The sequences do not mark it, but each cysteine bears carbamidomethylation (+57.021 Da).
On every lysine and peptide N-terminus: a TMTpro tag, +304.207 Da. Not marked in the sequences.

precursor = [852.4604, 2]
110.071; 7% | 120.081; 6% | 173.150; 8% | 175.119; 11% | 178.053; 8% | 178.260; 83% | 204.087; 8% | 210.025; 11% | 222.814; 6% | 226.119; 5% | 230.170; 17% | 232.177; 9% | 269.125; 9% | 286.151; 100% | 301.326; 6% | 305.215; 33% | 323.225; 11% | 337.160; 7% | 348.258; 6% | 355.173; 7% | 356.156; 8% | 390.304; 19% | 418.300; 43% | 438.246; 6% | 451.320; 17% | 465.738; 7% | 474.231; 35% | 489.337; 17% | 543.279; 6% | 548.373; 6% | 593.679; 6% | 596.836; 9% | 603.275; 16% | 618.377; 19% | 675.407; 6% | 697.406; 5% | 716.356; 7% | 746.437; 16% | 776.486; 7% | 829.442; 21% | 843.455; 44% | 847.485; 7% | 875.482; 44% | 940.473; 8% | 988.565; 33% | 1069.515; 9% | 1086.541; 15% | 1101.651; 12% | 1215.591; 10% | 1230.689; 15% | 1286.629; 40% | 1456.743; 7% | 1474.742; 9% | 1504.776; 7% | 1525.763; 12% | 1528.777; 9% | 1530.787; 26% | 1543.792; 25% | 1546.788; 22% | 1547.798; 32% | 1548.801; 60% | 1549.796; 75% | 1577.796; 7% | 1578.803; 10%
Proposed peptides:
  LAEQELIETSE[Dehydrated]R - 85%
Molecular formula: C67[13C]7H123N17[15N]2O26 | Monoisotopic mass: 1702.9062 Da | Mass error: +0.0 ppm | Cleavages seen: 10 of 11 | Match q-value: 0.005 | Measured neutral mass: 1702.906 Da
Explained peaks: 175.119 = y1, 269.125 = y2-NH3, 286.151 = y2, 305.215 = whole tag, 355.173 = y3-H2O, 356.156 = y3-NH3, 390.304 = a1, 418.300 = b1, 474.231 = y4, 489.337 = b2, 603.275 = y5, 618.377 = b3, 716.356 = y6, 746.437 = b4, 829.442 = y7, 843.455 = precursor-H2O^2, 847.485 = a5, 875.482 = b5, 940.473 = y8-H2O, 988.565 = b6, 1069.515 = y9-NH3, 1086.541 = y9, 1101.651 = b7, 1215.591 = y10, 1230.689 = b8, 1286.629 = y11

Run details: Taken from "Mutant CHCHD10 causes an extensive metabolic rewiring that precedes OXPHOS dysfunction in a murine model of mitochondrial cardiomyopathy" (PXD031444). The sample is from Mus musculus. Sample details: material: heart. The sample was digested using trypsin. Measured on Orbitrap Fusion Lumos (HCD).